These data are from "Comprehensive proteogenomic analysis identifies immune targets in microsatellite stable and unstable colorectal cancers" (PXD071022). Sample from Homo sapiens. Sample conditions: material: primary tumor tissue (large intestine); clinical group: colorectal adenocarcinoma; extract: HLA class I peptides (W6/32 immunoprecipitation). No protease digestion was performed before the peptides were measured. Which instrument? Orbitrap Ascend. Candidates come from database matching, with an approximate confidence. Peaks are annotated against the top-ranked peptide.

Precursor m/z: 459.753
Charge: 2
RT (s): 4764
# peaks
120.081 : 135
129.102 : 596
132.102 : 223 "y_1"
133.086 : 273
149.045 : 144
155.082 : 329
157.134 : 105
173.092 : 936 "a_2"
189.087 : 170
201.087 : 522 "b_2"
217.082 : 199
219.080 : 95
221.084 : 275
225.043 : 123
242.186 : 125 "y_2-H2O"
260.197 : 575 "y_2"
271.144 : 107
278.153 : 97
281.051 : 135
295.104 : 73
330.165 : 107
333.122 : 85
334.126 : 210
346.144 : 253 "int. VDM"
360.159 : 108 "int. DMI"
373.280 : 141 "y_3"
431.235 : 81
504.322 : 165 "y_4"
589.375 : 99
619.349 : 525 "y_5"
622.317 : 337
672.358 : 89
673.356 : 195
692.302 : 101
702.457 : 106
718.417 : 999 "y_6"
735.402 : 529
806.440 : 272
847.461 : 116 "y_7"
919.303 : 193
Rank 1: AEVDMIKL
Confidence in the match: 0.99
Chemical formula: C40H71N9O13S; Calculated mass: 917.4892 Da; Backbone bonds with an ion: 7 of 7; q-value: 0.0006; Protein's organism: Homo sapiens; Neutral mass: 917.491 Da; Order not fixed by the main ion series: none